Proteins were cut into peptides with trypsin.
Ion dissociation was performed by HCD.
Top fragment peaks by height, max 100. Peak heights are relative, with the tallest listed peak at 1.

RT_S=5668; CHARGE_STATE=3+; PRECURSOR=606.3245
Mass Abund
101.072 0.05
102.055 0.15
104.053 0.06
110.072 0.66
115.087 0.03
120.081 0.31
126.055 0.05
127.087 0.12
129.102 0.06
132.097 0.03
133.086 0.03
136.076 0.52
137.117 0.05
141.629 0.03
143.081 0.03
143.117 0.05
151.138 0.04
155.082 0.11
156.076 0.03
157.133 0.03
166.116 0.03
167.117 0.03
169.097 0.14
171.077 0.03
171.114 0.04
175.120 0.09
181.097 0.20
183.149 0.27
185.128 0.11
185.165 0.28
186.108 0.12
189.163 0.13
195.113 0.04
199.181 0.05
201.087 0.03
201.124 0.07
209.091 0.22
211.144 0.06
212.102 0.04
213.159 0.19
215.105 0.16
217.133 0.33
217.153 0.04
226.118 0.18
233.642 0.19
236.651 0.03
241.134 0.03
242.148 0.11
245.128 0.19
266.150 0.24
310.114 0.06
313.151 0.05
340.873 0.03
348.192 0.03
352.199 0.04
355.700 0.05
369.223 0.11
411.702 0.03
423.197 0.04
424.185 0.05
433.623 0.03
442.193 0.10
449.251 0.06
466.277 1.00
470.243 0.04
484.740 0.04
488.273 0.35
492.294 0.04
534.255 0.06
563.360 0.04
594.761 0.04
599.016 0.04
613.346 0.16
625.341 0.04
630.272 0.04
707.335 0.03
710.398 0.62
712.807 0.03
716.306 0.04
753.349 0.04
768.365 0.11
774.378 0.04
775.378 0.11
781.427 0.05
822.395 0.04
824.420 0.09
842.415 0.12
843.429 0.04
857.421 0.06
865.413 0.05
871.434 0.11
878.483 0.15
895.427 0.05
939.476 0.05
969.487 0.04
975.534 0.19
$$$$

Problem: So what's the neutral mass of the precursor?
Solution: 1815.952 Da; that is (m/z − 1.00728) times 3.

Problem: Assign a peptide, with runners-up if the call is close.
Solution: LVTSPQSEPPAPFPPPR, probability 99%

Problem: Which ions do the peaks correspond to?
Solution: y4 (466.277), y6 (710.398), y9++ (488.273), F immonium (120.081), a2 (185.165), int PPA (266.150), y4++ (233.642), y9 (975.534), b2 (213.159), y5 (613.346), E immonium (102.055), y8 (878.483), b8 (842.415), y3 (369.223), int PQSE (442.193), y1 (175.120), b8-H2O (824.420), y4-NH3 (449.251), b9 (939.476), y6++ (355.700), y7 (781.427), int SPQ (313.151), Q immonium (101.072), y16-H2O++ (843.429), y3-NH3 (352.199)

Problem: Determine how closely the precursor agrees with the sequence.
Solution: theoretical_mz=606.3246; error=-0.1 ppm.

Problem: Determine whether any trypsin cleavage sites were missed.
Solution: Zero.